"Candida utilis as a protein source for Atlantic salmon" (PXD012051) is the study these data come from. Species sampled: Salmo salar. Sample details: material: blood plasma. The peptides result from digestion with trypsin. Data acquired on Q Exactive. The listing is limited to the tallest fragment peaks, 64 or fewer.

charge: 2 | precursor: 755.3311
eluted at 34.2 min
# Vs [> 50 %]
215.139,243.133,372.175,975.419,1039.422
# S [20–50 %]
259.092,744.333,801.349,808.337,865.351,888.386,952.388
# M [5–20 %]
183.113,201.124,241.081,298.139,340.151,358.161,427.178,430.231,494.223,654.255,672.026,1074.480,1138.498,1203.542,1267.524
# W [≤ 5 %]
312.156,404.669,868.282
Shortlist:
1. IEEVSSGPGC(cam)EAM(ox)K (confidence 99%)
Modified residues: carbamidomethylation on C10 and oxidation on M13 | Elemental formula: C60H100N16O25S2 | Precursor mass error: -0.7 ppm | Matched intensity: 92% | Bonds covered: 8 of 13 | Source protein: Fibrinogen alpha chain (LOC106578169, A0A1S3N9Y0) | Measured neutral mass: 1508.648 Da | Stretches of unproven order: I1-E2, P8-G9, E11-K14
Marked peaks:
ion	m/z
b2+	243.133
b3+	372.175
a2+	215.139
y10-CH4SO+	975.419
y10+	1039.422
y8+	865.351
y9-CH4SO+	888.386
y7+	808.337
y9+	952.388
y8-CH4SO+	801.349
y7-CH4SO+	744.333
int EE	259.092
y11+	1138.498
int EEV	358.161
y5+	654.255
y12+	1267.524
y11-CH4SO+	1074.480
y4+	494.223
int EE-H2O	241.081
y4-CH4SO+	430.231
int EEV-H2O	340.151
y7++	404.669